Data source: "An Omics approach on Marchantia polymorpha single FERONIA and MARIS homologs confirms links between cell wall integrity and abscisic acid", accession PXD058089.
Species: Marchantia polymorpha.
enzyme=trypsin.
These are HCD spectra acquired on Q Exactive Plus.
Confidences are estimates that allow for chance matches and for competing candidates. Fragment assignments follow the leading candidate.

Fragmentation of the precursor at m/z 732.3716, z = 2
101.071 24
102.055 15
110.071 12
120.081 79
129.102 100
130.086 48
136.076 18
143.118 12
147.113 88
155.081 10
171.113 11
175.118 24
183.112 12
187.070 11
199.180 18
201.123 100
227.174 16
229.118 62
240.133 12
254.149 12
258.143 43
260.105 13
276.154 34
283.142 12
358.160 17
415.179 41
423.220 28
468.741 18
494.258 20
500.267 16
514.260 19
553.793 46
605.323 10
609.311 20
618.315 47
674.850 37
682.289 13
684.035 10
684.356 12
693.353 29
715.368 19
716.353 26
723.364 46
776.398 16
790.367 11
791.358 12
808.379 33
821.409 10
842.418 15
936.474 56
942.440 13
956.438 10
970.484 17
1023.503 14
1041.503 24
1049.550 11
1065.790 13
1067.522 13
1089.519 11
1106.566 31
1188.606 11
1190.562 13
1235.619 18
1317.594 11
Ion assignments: {"101.071": "imm Q", "102.055": "imm E", "120.081": "imm F", "129.102": "y1-H2O", "130.086": "y1-NH3", "143.118": "internal GL-CO", "147.113": "y1", "171.113": "internal GL", "187.070": "internal EG", "201.123": "a2", "229.118": "b2", "258.143": "y2-H2O", "276.154": "y2", "358.160": "b3", "415.179": "b4", "423.220": "y3", "468.741": "y8²⁺", "494.258": "y4", "553.793": "y10²⁺", "609.311": "y11-H2O²⁺", "618.315": "y11²⁺", "674.850": "y12²⁺", "693.353": "y6", "723.364": "parent-H2O²⁺", "790.367": "y7-H2O", "791.358": "y7-NH3", "808.379": "y7", "842.418": "b8", "936.474": "y8", "970.484": "b9", "1023.503": "b10-H2O", "1041.503": "b10", "1049.550": "y9", "1106.566": "y10", "1235.619": "y11"}
Peptide call: DLEGLKDAQAFEK
Confidence: 99%
Modifications: none
Elemental formula: C64H102N16O23
Intensity explained: 75%
Protein match: XS domain-containing protein (AXG93_436s1370, A0A176VES8)
Protein positions: 180-192
Protein's organism: Marchantia polymorpha
Neutral mass: 1462.729 Da
Stretches of unproven order: none